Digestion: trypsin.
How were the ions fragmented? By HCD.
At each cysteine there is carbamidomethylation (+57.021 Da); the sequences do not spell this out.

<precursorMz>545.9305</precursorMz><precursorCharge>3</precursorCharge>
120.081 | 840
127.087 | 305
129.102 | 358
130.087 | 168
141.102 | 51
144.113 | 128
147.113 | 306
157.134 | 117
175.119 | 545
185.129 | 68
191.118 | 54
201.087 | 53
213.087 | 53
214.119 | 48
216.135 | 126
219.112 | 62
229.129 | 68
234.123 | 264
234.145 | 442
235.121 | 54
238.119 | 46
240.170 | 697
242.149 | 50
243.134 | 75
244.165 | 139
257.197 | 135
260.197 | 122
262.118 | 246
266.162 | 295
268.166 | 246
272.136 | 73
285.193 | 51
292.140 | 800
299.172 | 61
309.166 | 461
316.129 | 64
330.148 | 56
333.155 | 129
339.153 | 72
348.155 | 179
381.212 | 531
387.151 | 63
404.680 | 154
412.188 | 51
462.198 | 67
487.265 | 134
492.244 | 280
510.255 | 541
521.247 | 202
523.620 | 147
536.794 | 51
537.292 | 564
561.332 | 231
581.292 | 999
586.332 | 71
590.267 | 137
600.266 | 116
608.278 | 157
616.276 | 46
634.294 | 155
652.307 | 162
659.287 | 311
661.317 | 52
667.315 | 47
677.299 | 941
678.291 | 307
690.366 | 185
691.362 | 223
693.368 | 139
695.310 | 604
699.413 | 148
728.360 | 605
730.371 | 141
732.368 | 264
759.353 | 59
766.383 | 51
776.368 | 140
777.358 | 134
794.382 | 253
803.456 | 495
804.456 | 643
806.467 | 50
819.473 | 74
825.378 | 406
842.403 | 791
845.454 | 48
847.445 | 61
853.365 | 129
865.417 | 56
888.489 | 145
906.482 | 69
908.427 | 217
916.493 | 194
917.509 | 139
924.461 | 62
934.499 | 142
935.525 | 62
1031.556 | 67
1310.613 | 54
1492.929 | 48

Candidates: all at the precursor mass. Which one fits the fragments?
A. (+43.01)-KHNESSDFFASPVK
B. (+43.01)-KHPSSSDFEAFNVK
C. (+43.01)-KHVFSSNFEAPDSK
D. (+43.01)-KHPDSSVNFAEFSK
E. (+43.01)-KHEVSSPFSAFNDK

The answer is D.

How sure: 99%
Annotated peaks: 120.081 -> imm F, 129.102 -> y1-H2O, 130.087 -> y1-NH3, 144.113 -> a1, 147.113 -> y1, 191.118 -> int FA-CO, 201.087 -> int AE, 213.087 -> int PD, 214.119 -> int VN, 216.135 -> y2-H2O, 219.112 -> int FA, 234.123 -> int NF-CO, 234.145 -> y2, 235.121 -> int HP, 262.118 -> int NF, 292.140 -> b2-NH3, 309.166 -> b2, 333.155 -> int NFA, 339.153 -> b6-H2O++, 348.155 -> b6++, 381.212 -> y3, 387.151 -> int PDSS, 462.198 -> int NFAE, 492.244 -> y4-H2O, 510.255 -> y4, 521.247 -> b4, 581.292 -> y5, 590.267 -> b5-H2O, 600.266 -> int PDSSVN, 608.278 -> b5, 667.315 -> a6, 677.299 -> b6-H2O, 695.310 -> b6, 728.360 -> y6, 766.383 -> a7, 776.368 -> b7-H2O, 777.358 -> b7-NH3, 794.382 -> b7, 825.378 -> y7-NH3, 842.403 -> y7, 908.427 -> b8